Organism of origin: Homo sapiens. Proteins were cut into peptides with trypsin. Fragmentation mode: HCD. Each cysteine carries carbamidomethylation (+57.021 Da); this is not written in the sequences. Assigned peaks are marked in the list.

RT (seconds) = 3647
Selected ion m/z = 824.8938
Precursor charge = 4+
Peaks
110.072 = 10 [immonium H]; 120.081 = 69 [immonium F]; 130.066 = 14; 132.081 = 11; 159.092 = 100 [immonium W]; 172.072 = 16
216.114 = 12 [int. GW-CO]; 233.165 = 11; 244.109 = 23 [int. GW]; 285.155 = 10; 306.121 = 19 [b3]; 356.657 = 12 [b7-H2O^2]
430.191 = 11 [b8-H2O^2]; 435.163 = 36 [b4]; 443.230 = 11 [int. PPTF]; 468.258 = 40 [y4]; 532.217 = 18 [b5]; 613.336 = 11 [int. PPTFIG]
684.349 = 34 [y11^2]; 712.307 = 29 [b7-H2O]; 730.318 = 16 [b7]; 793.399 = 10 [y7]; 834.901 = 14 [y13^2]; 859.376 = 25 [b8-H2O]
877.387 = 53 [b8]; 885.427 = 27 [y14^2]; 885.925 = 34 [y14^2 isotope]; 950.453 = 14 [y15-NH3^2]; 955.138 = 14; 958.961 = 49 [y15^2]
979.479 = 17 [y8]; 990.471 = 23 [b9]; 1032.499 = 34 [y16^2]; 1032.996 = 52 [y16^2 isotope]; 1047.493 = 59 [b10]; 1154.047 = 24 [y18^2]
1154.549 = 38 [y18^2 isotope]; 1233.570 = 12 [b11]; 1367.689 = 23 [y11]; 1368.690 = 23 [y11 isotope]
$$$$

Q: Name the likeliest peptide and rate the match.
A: {"[-17.0265]-QGHEPPTFIGWFFTWDPYKWTSHPSHK": "confident"}

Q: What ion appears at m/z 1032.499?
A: That peak, m/z 1032.499, is y16^2: the last 16 residues (FFTWDPYKWTSHPSHK), charge 2+.